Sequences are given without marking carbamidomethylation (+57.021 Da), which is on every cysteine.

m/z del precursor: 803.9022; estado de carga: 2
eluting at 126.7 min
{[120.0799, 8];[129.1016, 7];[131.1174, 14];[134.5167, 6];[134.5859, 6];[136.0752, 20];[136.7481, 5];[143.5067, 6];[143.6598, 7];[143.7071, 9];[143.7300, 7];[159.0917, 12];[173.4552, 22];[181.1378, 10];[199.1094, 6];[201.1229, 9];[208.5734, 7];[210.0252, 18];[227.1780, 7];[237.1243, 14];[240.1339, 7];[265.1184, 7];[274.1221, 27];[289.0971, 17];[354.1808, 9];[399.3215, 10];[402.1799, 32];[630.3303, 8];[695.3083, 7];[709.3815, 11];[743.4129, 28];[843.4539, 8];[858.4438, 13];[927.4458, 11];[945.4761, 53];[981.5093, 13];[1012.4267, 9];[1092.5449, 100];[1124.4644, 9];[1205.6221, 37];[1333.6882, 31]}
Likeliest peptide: LCQIFSDLNATYR[+6.0201]
Probability: 0.99
Also possible: none
PTMs: a heavy SILAC label on R13; Calculated monoisotopic mass: 1605.7917 Da; Mass error: -1.1 ppm; Share of listed intensity explained: 63%; Bond coverage: 8 of 12; Measured neutral mass: 1605.790 Da
Interpreted peaks: 181.14 y1; 630.33 y5; 743.41 y6; 858.44 y7; 945.48 y8; 1092.54 y9; 1205.62 y10; 1333.69 y11; 274.12 b2; 402.18 b3; 237.12 int(TY-CO); 265.12 int(TY); 289.10 int(CQ); 120.08 imm F; 136.08 imm Y

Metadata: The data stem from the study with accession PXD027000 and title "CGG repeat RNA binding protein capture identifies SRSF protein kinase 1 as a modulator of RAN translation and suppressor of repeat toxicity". Derived from Homo sapiens. The sample: strain: HEK293T; material: cells; extract: FLAG pull-down of PP7-tagged RNA. Enzyme: trypsin. Setup: Orbitrap Fusion, HCD.